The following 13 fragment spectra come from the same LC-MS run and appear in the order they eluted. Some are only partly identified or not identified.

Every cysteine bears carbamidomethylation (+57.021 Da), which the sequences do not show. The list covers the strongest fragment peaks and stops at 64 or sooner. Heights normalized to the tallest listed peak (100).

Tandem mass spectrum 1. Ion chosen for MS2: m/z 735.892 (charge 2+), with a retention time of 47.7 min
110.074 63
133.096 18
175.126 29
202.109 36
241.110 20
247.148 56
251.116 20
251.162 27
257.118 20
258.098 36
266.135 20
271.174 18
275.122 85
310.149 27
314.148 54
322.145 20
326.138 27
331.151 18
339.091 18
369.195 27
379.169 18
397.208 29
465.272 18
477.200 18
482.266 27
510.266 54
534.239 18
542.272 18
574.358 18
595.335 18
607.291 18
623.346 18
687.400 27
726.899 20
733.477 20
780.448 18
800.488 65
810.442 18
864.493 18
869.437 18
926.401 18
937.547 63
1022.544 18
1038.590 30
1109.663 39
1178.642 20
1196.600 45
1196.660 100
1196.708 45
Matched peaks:
  687.400 y6+
  800.488 y7+
  937.547 y8+
  1038.590 y9+
  1196.660 y11+
  275.122 b2+
  534.239 b5+
  271.174 y2-NH3+
  1178.642 y11-H2O+
  310.149 internal ATH
Rank 1: HHSATHLLQSALR
Confidence: 90%
Molecular formula: C63H103N23O18
Calculated mass: 1469.7851 Da
Share of listed intensity explained: 30%
Backbone bonds with an ion: 5 of 12
Source protein: Alanine--tRNA ligase (alaS, P56452)
Order not fixed by the main ion series: S3-A4, L8-R13

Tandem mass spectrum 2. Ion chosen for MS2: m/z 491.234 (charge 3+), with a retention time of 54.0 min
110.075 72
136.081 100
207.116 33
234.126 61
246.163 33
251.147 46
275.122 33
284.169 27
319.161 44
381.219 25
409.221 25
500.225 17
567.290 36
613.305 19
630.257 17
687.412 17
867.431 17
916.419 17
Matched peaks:
  284.169 y2+
  381.219 y3+
  567.290 y5+
  916.419 y8+
  251.147 b2+
  409.221 b4+
  613.305 b6+
Rank 1: LHASFGYEGEPHK
Confidence: 99%
Molecular formula: C67H94N18O20
Calculated mass: 1470.6892 Da
Share of listed intensity explained: 30%
Backbone bonds with an ion: 7 of 12
Source protein: Chaperone protein DnaJ (dnaJ, O25890)
Order not fixed by the main ion series: L1-H2, A3-S4, Y7-E8, G9-E10, H12-K13

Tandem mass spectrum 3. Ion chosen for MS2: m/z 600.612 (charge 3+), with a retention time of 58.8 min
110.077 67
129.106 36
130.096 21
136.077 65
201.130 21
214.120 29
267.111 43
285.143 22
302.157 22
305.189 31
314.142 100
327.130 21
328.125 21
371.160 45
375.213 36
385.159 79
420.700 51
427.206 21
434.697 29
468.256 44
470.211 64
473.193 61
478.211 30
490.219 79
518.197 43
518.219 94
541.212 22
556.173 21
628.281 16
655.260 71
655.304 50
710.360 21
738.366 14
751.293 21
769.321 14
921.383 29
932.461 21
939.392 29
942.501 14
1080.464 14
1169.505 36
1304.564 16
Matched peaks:
  932.461 y8+
  518.219 b5+
  655.260 b6+
  769.321 b7+
  385.159 b7++
  434.697 b8++
  470.211 b9++
  751.293 b7-H2O+
  490.219 a5+
  136.077 imm(Y)
Rank 1: RGSGCHNVAVMYYTGK
Confidence: 90%
Molecular formula: C76H118N24O23S2
Calculated mass: 1798.8243 Da
Share of listed intensity explained: 34%
Backbone bonds with an ion: 5 of 15
Source protein: Putative beta-lactamase HcpD (hcpD, O24968)
Order not fixed by the main ion series: R1-C5, V10-K16

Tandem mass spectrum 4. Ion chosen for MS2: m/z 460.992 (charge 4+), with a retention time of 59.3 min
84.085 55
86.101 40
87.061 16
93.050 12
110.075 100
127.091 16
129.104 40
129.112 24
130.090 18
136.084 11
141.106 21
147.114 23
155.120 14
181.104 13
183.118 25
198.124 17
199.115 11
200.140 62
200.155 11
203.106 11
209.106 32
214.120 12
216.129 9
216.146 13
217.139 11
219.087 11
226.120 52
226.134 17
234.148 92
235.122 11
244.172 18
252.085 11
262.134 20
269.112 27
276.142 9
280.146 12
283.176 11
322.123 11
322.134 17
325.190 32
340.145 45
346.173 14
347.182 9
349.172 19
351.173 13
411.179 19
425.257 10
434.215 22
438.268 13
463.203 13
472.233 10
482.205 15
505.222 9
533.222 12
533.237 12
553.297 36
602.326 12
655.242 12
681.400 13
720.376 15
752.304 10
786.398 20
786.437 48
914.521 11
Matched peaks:
  147.114 y1+
  234.148 y2+
  349.172 y3+
  786.437 y7+
  914.521 y8+
  602.326 y11++
  129.104 y1-H2O+
  346.173 b7-H2O++
  200.140 a2+
  214.120 internal AAA
  325.190 internal PQV
  340.145 internal AMH
  411.179 internal AMHA
  553.297 internal PQVLD
Rank 1: NIAMHAAAM(ox)KPQVLDSK
Confidence: 80%
Lower-ranked matches: NIAM(ox)HAAAMKPQVLDSK (10%)
Source protein: Elongation factor Ts (tsf, A0A438ZK45)

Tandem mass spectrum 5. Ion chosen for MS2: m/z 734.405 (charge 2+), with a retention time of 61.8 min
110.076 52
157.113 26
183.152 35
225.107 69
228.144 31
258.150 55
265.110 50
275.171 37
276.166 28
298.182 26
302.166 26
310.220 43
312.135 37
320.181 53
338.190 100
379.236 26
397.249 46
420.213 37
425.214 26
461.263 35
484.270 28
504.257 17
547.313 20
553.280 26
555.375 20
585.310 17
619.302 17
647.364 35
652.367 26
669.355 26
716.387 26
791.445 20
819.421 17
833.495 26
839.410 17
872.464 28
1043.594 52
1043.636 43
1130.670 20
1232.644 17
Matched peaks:
  275.171 y2+
  461.263 y4+
  647.364 y6+
  1043.594 y10+
  425.214 b4+
  258.150 y2-NH3+
  716.387 y7-H2O+
  669.355 y13-NH3++
  504.257 b5-H2O+
  652.367 b13-H2O++
  484.270 internal PLVSS
Rank 1: ISHSPLVSSVSVQK
Confidence: 90%
Molecular formula: C64H110N18O21
Calculated mass: 1466.8093 Da
Share of listed intensity explained: 27%
Backbone bonds with an ion: 4 of 13
Source protein: Carbamoyl phosphate synthase small chain (carA, A0A7K1P031)
Order not fixed by the main ion series: I1-S4, P5-S8, S9-V10, S11-V12, Q13-K14

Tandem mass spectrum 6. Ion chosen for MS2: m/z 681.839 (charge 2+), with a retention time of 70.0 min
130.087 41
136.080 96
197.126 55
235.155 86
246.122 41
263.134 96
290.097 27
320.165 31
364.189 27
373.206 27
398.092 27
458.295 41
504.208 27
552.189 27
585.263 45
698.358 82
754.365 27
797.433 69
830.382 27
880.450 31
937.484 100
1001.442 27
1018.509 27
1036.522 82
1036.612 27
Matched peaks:
  585.263 y5+
  698.358 y6+
  797.433 y7+
  937.484 y9-CH4SO+
Rank 1: VYVGM(ox)VIGEHSR
Confidence: 90%
Molecular formula: C59H95N17O18S
Calculated mass: 1361.6762 Da
Share of listed intensity explained: 25%
Backbone bonds with an ion: 3 of 11
Source protein: Large ribosomal subunit assembly factor BipA (bipA, O25225)
Order not fixed by the main ion series: V1-M5, G8-R12

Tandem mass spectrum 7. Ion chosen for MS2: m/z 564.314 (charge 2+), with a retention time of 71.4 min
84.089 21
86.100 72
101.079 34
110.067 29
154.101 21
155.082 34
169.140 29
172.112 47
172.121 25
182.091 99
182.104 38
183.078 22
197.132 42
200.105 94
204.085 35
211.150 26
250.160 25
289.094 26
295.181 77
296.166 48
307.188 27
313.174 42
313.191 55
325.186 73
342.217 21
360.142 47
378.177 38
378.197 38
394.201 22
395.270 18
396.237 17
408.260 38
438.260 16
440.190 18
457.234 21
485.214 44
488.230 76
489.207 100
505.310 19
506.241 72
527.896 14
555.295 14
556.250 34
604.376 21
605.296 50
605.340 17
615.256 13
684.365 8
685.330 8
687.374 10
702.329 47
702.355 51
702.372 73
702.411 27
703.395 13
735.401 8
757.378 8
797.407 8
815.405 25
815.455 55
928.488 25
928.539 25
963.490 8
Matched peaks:
  378.177 y3+
  506.241 y4+
  605.296 y5+
  702.355 y6+
  815.455 y7+
  928.539 y8+
  200.105 b2+
  313.191 b3+
  488.230 y4-H2O+
  489.207 y4-NH3+
  685.330 y6-NH3+
  182.091 b2-H2O+
  183.078 b2-NH3+
  295.181 b3-H2O+
  296.166 b3-NH3+
  408.260 b4-H2O+
  505.310 b5-H2O+
  604.376 b6-H2O+
  963.490 b9-H2O+
  172.112 a2+
  395.270 internal AILP
  86.100 imm(L/I)
Rank 1: QAILPVQCAK
Confidence: 99%
Molecular formula: C49H86N14O14S
Calculated mass: 1126.6169 Da
Share of listed intensity explained: 49%
Backbone bonds with an ion: 6 of 9
Order not fixed by the main ion series: Q1-A2, C8-K10

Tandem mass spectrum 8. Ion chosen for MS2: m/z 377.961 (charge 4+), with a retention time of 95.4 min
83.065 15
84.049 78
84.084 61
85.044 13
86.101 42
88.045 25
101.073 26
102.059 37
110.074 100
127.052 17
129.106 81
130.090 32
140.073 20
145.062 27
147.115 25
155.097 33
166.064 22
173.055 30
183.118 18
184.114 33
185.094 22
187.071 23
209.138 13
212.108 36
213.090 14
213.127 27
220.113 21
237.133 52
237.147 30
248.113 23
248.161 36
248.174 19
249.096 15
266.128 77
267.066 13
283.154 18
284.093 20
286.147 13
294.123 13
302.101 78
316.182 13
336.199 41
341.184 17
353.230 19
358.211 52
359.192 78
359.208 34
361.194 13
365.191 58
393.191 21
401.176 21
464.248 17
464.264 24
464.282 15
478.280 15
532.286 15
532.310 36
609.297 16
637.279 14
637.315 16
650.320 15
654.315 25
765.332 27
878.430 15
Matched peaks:
  147.115 y1+
  248.161 y2+
  532.310 y5+
  173.055 b2+
  302.101 b3+
  878.430 b8+
  358.211 y3-H2O+
  359.192 y3-NH3+
  284.093 b3-H2O+
  145.062 a2+
  365.191 internal VHQ
  464.264 internal VVHQ
  478.280 internal VHQL
  110.074 imm(H)
Rank 1: DGEVVHQLVGVQTK
Confidence: 90%
Molecular formula: C65H109N19O22
Calculated mass: 1507.7995 Da
Share of listed intensity explained: 31%
Backbone bonds with an ion: 6 of 13
Source protein: Thioredoxin (trxA, P66928)
Order not fixed by the main ion series: D1-G2, V4-L8, G10-Q12

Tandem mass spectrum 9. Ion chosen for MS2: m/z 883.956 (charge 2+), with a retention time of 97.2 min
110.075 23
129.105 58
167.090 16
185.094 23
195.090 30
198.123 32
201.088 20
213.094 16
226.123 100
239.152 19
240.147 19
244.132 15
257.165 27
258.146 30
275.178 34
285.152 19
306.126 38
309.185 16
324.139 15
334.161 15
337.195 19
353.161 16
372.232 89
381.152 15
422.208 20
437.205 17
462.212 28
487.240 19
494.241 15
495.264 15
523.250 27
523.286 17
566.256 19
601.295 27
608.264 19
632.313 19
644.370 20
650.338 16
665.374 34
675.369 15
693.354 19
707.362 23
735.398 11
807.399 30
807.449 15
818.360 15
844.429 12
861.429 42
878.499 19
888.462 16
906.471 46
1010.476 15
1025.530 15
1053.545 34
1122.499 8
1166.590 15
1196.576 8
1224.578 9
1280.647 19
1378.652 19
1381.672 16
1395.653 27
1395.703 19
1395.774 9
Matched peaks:
  601.295 y5+
  257.165 b3+
  693.354 b7+
  807.399 b8+
  906.471 b9+
  1053.545 b10+
  1395.703 b13+
  258.146 y2-NH3+
  844.429 y7-NH3+
  239.152 b3-H2O+
  675.369 b7-H2O+
  888.462 b9-H2O+
  1378.652 b13-NH3+
  665.374 a7+
  285.152 internal GLN
  381.152 internal GEHG
Rank 1: AKGEHGLNVFINDPQK
Confidence: 90%
Molecular formula: C78H123N23O24
Calculated mass: 1765.9111 Da
Share of listed intensity explained: 26%
Backbone bonds with an ion: 7 of 15
Order not fixed by the main ion series: A1-G3, E4-L7, N12-D13, P14-K16

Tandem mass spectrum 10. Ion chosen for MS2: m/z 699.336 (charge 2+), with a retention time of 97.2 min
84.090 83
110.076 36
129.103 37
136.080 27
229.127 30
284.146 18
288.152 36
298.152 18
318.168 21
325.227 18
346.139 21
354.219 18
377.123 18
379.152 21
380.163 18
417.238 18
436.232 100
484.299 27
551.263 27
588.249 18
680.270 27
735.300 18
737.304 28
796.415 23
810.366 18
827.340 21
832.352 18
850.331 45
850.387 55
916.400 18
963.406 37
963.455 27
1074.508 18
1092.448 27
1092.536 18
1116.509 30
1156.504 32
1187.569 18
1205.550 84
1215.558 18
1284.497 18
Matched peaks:
  436.232 y3+
  551.263 y4+
  827.340 y6+
  1156.504 y9+
  963.455 y8-CH4SO+
  1205.550 b10-H2O+
Rank 1: KLELSM(ox)EDFNR
Confidence: 90%
Molecular formula: C59H96N16O21S
Calculated mass: 1396.6657 Da
Share of listed intensity explained: 24%
Backbone bonds with an ion: 4 of 10
Order not fixed by the main ion series: K1-L2, E3-S5, M6-E7, F9-R11

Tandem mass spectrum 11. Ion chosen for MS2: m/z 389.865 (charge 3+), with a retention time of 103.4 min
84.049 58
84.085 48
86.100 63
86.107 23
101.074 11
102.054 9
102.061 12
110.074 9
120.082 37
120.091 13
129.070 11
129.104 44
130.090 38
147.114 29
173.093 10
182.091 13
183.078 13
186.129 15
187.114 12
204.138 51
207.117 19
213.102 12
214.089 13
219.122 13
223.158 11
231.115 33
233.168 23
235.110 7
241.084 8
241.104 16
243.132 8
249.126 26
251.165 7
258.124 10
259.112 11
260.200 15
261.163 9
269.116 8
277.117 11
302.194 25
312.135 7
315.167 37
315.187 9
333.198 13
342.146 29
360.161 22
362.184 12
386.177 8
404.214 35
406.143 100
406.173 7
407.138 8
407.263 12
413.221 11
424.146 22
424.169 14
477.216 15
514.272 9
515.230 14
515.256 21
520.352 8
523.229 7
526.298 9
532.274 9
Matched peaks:
  147.114 y1+
  204.138 y2+
  404.214 y4+
  532.274 y5+
  277.117 b2+
  424.146 b3+
  523.229 b4+
  129.104 y1-H2O+
  315.167 y3-H2O+
  514.272 y5-H2O+
  515.256 y5-NH3+
  258.124 y5-NH3++
  259.112 b2-H2O+
  406.143 b3-H2O+
  102.054 a1+
  249.126 a2+
  120.082 imm(F)
Rank 1: EFM(ox)VLQAEGK
Confidence: 99%
Molecular formula: C51H82N12O17S
Calculated mass: 1166.5642 Da
Share of listed intensity explained: 38%
Backbone bonds with an ion: 7 of 9
Order not fixed by the main ion series: E1-F2, A7-E8

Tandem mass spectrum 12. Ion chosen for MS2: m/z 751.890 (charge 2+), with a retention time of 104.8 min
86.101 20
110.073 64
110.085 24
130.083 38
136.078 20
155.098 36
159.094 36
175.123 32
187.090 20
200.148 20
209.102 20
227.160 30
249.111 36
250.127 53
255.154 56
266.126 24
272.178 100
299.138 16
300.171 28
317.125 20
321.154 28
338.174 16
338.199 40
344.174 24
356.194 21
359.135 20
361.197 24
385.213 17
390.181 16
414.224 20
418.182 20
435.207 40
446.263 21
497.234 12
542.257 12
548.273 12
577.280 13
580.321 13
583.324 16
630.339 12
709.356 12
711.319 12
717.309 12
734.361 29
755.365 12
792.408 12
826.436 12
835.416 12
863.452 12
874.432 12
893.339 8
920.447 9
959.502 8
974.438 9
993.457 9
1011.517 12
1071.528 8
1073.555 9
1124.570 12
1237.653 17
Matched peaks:
  446.263 y4+
  583.324 y5+
  1011.517 y8+
  1124.570 y9+
  1237.653 y10+
  266.126 b2+
  361.197 b3-H2O+
  110.073 imm(H)
  159.094 imm(W)
Rank 1: HQLLNQWHALDK
Confidence: 90%
Molecular formula: C68H103N21O18
Calculated mass: 1501.7790 Da
Share of listed intensity explained: 17%
Backbone bonds with an ion: 5 of 11
Order not fixed by the main ion series: H1-Q2, N5-W7, A9-K12

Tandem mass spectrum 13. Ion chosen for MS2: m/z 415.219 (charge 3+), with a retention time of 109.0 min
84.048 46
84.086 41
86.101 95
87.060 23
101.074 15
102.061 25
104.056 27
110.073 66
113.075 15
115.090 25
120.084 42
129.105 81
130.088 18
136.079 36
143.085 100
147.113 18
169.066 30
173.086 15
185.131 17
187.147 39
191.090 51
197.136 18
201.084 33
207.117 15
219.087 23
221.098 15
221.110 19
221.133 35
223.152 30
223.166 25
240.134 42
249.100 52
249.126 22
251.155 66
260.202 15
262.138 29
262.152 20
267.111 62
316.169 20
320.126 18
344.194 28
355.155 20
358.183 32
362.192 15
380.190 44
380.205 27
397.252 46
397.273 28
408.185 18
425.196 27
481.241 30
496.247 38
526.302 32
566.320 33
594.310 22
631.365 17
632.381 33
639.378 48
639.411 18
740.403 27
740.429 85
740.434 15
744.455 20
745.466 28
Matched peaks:
  147.113 y1+
  397.252 y3+
  526.302 y4+
  639.378 y5+
  740.429 y6+
  130.088 y1-NH3+
  355.155 b4-H2O+
  104.056 imm(M)
  110.073 imm(H)
Rank 1: EGVSMTLEHLK
Confidence: 98%
Molecular formula: C53H90N14O18S
Calculated mass: 1242.6278 Da
Share of listed intensity explained: 17%
Backbone bonds with an ion: 5 of 10
Source protein: Anthranilate phosphoribosyltransferase (trpD, P56737)
Order not fixed by the main ion series: E1-M5, H9-L10

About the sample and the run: Protease: trypsin.